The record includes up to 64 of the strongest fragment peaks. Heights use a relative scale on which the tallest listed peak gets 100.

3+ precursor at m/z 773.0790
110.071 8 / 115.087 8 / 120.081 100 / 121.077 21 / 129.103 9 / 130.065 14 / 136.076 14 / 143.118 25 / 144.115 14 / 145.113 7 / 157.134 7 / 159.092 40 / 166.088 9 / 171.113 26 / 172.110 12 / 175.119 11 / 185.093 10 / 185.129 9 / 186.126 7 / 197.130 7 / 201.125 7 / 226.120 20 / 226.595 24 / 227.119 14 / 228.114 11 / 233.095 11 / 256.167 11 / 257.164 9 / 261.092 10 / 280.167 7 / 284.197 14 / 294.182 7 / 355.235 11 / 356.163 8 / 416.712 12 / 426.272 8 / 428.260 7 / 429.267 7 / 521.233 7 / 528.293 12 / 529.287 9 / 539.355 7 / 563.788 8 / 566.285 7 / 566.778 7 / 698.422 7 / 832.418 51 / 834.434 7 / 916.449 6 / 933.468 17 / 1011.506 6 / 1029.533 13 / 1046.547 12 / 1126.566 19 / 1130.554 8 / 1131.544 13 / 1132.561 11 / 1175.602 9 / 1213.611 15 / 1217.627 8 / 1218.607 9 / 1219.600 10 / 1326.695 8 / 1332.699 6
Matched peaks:
175.119 y1 +R
521.233 y5
832.418 y8 +PTI
416.712 y8(2+)
933.468 y9 +T
1046.547 y10 +I
1175.602 y11 +E
261.092 b2 +EM
916.449 b8
1029.533 b9 +L
356.163 b3-H2O
233.095 a2
Ranked matches:
  EMLSLVENLLEITPTISSGDR 90%
PTMs: none | Calculated mass: 2316.1883 Da | Error: +11.6 ppm | Matched intensity: 20% | Backbone bonds with an ion: 9 of 20 | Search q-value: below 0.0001 | Neutral mass: 2316.215 Da

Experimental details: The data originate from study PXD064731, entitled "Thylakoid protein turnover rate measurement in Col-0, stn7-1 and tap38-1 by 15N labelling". Sampled organism(s): Arabidopsis thaliana. Sample conditions: strain: Col-0; genotype: wild type; treatment: 15N metabolic labelling. The peptides result from digestion with trypsin. Mass spectrometer: Orbitrap Exploris 240. Fragmentation method: HCD.